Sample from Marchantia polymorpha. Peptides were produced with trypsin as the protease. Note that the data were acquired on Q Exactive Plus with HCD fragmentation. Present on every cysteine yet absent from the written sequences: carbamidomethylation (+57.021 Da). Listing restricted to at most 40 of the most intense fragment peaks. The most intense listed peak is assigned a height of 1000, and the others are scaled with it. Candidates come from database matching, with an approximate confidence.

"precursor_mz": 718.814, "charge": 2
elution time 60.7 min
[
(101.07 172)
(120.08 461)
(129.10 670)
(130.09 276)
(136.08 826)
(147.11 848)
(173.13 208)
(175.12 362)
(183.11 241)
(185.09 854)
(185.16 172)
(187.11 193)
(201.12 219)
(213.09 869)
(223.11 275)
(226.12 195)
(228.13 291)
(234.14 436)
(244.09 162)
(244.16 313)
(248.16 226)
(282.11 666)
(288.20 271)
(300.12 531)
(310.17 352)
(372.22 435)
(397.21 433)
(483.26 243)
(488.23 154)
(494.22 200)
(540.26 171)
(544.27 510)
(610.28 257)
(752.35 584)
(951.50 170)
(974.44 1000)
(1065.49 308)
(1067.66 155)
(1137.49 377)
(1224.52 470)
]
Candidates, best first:
* DPSYGNCVFYSK (0.99)
Modifications: only the fixed ones
Calculated monoisotopic mass: 1435.6078 Da
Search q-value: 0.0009
Neutral mass: 1435.613 Da
Residues whose order the peaks leave open: D1-P2, G5-V8
Annotation: 147.11 y1 +K | 234.14 y2 +S | 397.21 y3 +Y | 544.27 y4 +F | 974.44 y8 | 1137.49 y9 +Y | 213.09 b2 +DP | 300.12 b3 +S | 129.10 y1-H2O | 130.09 y1-NH3 | 282.11 b3-H2O | 185.09 a2 | 120.08 imm. F | 136.08 imm. Y